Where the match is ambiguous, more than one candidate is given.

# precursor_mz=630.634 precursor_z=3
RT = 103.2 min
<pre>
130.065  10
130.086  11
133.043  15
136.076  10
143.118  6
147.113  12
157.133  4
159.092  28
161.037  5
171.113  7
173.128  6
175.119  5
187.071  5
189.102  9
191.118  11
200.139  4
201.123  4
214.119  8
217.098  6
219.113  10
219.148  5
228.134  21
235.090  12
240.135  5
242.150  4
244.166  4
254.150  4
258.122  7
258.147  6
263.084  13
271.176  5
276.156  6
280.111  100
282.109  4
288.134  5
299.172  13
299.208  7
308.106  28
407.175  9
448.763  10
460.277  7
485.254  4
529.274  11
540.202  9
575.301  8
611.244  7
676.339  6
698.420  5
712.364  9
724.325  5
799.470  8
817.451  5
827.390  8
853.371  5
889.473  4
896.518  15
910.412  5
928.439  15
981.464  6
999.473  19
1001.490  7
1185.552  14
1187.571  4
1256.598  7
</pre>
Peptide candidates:
1. C[Carbamidomethyl]FVGGLAWATDDHALEK | good
2. C[Carbamidomethyl]FVGGLAWATDHDALEK | speculative
Different peptides fit this precursor.
Elemental formula: C84H124N22O26S
Matched intensity: 58%
Peaks accounted for (best match): 130.086 = y1-17, 133.043 = a1, 143.118 = GL-28 internal, 147.113 = y1, 159.092 = immonium W, 171.113 = GL internal, 214.119 = VGG internal, 228.134 = GGL internal, 242.150 = GLA internal, 258.122 = AW internal, 258.147 = y2-18, 276.156 = y2, 280.111 = a2, 299.172 = y5(2+), 308.106 = b2, 407.175 = b3, 460.277 = y4, 676.339 = y12-18(2+), 712.364 = y6, 827.390 = y7, 928.439 = y8, 981.464 = y9-18, 999.473 = y9, 1185.552 = y10, 1256.598 = y11

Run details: Taxonomy: Glycine max. Digestion was done with trypsin. Tandem mass spectra were obtained on Q Exactive HF.